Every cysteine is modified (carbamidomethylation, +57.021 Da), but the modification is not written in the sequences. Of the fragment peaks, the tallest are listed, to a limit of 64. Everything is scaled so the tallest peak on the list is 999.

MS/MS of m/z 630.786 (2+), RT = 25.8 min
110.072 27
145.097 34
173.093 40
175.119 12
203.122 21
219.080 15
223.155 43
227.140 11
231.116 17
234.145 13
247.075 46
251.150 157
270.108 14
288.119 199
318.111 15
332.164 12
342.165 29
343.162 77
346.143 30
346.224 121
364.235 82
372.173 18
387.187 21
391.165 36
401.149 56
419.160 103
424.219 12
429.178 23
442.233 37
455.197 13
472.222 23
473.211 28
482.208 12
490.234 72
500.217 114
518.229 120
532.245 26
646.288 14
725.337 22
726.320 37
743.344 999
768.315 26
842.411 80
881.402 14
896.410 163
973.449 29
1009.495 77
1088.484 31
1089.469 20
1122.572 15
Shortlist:
1. TADMVPNGGGGER: firm, 99%
Theoretical neutral mass: 1259.5564 Da; Bond coverage: 7 of 12; Protein match: Protein FAM163A (FAM163A, Q96GL9); Species: Homo sapiens
Peak assignments: y1 at 175.119 | y6 at 532.245 | y7 at 646.288 | y8 at 743.344 | y8^2 at 372.173 | y9 at 842.411 | y10 at 973.449 | y11 at 1088.484 | b2 at 173.093 | b3 at 288.119 | b4 at 419.160 | b5 at 518.229 | y8-H2O at 725.337 | y8-NH3 at 726.320 | b3-H2O at 270.108 | b4-H2O at 401.149 | b5-H2O at 500.217 | a2 at 145.097 | a4 at 391.165 | a5 at 490.234 | int MV-CO at 203.122 | int DM-CO at 219.080 | int MV at 231.116 | int DM at 247.075 | int ADM at 318.111 | int DMV at 346.143

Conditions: Organism(s): Homo sapiens. The protease used was trypsin. The peptide ions were fragmented by HCD.